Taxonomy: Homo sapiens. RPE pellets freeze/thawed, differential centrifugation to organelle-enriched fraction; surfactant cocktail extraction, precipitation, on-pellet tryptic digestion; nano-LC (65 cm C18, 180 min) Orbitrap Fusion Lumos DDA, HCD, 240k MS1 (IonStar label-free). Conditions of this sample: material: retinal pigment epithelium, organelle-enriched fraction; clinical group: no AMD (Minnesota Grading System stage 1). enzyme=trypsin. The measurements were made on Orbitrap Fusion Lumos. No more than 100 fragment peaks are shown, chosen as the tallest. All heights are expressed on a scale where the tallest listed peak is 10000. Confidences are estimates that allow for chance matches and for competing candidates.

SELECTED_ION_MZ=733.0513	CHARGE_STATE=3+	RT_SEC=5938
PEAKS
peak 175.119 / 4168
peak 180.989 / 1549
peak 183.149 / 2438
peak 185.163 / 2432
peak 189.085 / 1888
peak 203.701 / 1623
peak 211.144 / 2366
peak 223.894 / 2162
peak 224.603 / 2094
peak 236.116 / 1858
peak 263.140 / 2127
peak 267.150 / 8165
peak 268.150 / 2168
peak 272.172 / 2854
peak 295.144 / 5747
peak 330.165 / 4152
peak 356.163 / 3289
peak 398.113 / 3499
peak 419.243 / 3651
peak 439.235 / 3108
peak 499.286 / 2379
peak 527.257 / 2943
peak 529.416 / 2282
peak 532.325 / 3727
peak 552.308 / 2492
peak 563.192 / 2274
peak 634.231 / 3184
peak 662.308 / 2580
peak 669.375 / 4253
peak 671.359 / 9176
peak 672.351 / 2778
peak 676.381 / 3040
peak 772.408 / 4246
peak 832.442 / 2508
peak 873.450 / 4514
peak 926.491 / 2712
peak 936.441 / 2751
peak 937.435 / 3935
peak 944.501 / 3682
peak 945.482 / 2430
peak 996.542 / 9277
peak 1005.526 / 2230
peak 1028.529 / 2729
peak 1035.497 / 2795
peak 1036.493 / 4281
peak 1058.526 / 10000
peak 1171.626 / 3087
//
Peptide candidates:
* TSLHLLMETLNATTPHYVR - confident, 99%
Modifications: none
Molecular formula: C97H157N27O29S
Calculated mass: 2196.1361 Da
Share of listed intensity explained: 36%
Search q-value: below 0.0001
Organism: Homo sapiens
Assignments: 175.119 y1; 189.085 b2; 439.235 b4; 552.308 b5; 671.359 y5; 772.408 y6; 873.450 y7; 926.491 y8-H2O; 944.501 y8; 996.542 y17-NH3^2; 1058.526 y9; 1171.626 y10